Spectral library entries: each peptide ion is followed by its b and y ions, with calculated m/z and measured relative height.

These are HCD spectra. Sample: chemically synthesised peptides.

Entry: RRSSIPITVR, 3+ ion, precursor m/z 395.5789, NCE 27
157.11 60 b2(2+); 175.12 460 y1
200.62 50 b3(2+); 244.14 280 b4(2+)
274.19 50 y2; 293.19 600 y5(2+)
300.68 270 b5(2+); 349.21 120 b6(2+)
375.24 360 y3; 400.24 50 b3
405.75 220 b7(2+); 456.27 410 b8(2+)
487.27 40 b4; 488.32 250 y4
505.81 230 b9(2+); 514.81 140 y9(2+)
585.37 1000 y5; 600.36 80 b5
698.46 80 y6; 785.49 80 y7
872.52 50 y8

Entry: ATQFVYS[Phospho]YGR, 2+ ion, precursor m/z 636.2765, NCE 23
173.09 240 b2; 175.12 280 y1
301.15 470 b3; 395.20 190 y3
448.22 530 b4; 547.29 480 b5
550.23 850 y8(2+); 562.20 480 y4
600.76 260 y9(2+); 710.35 150 b6
725.27 820 y5; 824.33 1000 y6

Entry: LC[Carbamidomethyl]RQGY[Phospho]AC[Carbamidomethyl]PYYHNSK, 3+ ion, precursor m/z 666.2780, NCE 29
147.11 30 y1; 234.14 50 y2
274.12 30 b2; 324.66 20 y5(2+)
348.19 110 y3; 406.19 10 y6(2+)
429.67 240 b6(2+); 430.22 40 b3
454.72 640 y7(2+); 465.19 190 b7(2+)
485.25 220 y4; 534.73 110 y8(2+)
545.20 130 b8(2+); 558.28 40 b4
593.73 30 b9(2+); 615.30 70 b5
648.31 330 y5; 720.28 10 y11(2+)
811.37 190 y6; 825.32 30 b12(2+)
858.33 140 b6; 862.36 50 y13(2+)
882.34 50 b13(2+); 908.43 1000 y7
925.86 20 b14(2+); 929.37 420 b7
942.37 70 y14(2+); 1068.46 60 y8
1089.40 340 b8; 1139.49 40 y9
1512.58 10 b11

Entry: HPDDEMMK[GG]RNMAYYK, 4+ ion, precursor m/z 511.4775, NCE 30
147.11 370 y1; 235.12 260 b2
310.18 370 y2; 338.16 20 y5(2+)
350.15 50 b3; 396.54 20 y8(3+)
440.22 90 y9(3+); 456.86 30 b10(3+)
465.17 500 b4; 473.24 490 y3
483.90 60 y10(3+); 544.28 260 y4
594.22 880 b5; 594.30 500 y8(2+)
635.95 300 y14(3+); 659.82 1000 y9(2+)
675.32 50 y5; 684.79 50 b10(2+)
725.26 210 b6; 725.34 180 y10(2+)
785.83 100 b12(2+); 789.36 50 y6
789.86 50 y11(2+); 847.38 90 y12(2+)
867.36 40 b13(2+); 904.89 150 y13(2+)

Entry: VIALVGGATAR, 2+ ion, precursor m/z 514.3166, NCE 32
175.12 130 y1; 213.16 440 b2
246.16 20 y2; 284.20 530 b3
316.18 20 y7(2+); 347.20 20 y3
397.28 110 b4; 418.24 20 y4
475.26 110 y5; 532.28 880 y6
631.35 710 y7; 744.44 310 y8
815.47 1000 y9; 928.56 30 y10

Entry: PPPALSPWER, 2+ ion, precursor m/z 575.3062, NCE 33
175.12 80 y1; 195.11 70 b2
363.20 10 b4; 478.25 270 y8(2+)
526.78 1000 y9(2+); 587.29 100 y4
674.33 120 y5; 787.41 130 y6
858.45 130 y7; 955.50 530 y8
1052.55 90 y9

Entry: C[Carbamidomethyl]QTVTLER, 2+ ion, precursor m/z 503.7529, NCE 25
175.12 110 y1; 289.10 400 b2
304.16 70 y2; 390.14 150 b3
417.25 100 y3; 489.21 30 b4
518.29 540 y4; 617.36 320 y5
718.41 1000 y6; 846.47 40 y7

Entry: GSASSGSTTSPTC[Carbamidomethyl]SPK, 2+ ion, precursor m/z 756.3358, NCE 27
145.06 70 b2; 147.11 10 y1
216.10 100 b3; 244.17 210 y2
303.13 270 b4; 331.20 180 y3
390.16 120 b5; 447.18 90 b6
489.73 10 y9(2+); 491.23 80 y4
533.25 10 y10(2+); 534.22 90 b7
561.76 20 y11(2+); 592.28 50 y5
605.27 60 y12(2+); 635.26 60 b8
648.79 220 y13(2+); 684.31 120 y14(2+)
689.33 950 y6; 727.83 20 y15(2+)
736.31 70 b9; 776.36 840 y7
823.34 60 b10; 877.41 790 y8
978.46 700 y9; 1065.49 500 y10
1122.51 1000 y11; 1181.47 20 b13
1209.54 650 y12; 1268.51 30 b14
1296.57 190 y13; 1367.61 20 y14

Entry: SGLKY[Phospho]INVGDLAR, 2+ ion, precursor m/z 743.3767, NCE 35
175.12 500 y1; 246.16 80 y2
258.14 100 b3; 359.24 590 y3
386.24 70 b4; 474.27 50 y4
531.29 490 y5; 614.81 560 y10(2+)
629.27 460 b5; 630.36 230 y6
671.35 110 y11(2+); 699.86 40 y12(2+)
742.35 100 b6; 744.40 770 y7
856.40 90 b7; 857.48 930 y8
1100.51 1000 y9; 1127.51 50 b10
1228.61 130 y10

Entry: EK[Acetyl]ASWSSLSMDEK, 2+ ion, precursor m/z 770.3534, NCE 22
147.11 50 y1; 276.16 90 y2
300.16 340 b2; 371.19 240 b3
391.18 150 y3; 458.22 80 b4
522.22 120 y4; 585.26 10 y10(2+)
609.25 430 y5; 620.78 20 y11(2+)
644.30 50 b5; 705.83 50 y12(2+)
722.34 150 y6; 731.34 30 b6
809.37 350 y7; 896.40 1000 y8
931.45 20 b8; 1018.48 10 b9
1082.48 470 y9; 1169.51 670 y10
1240.55 740 y11; 1264.55 50 b11

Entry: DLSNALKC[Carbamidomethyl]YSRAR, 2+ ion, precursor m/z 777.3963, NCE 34
175.12 580 y1; 229.12 140 b2
246.16 60 y2; 316.15 60 b3
430.19 30 b4; 470.74 60 y7(2+)
501.23 190 b5; 527.28 80 y8(2+)
562.80 90 y9(2+); 619.82 50 y10(2+)
652.35 30 y5; 654.82 100 b11(2+)
663.34 200 y11(2+); 690.34 30 b12(2+)
719.88 1000 y12(2+); 812.38 90 y6
902.44 50 b8; 940.48 40 y7

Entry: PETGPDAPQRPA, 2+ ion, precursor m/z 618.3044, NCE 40
187.11 100 y2; 227.10 530 b2
328.15 140 b3; 343.21 50 y3
385.17 60 b4; 426.22 70 y8(2+)
568.32 610 y5; 597.25 50 b6
639.36 1000 y6; 754.38 110 y7
851.44 260 y8; 908.46 330 y9
1009.51 580 y10; 1138.55 170 y11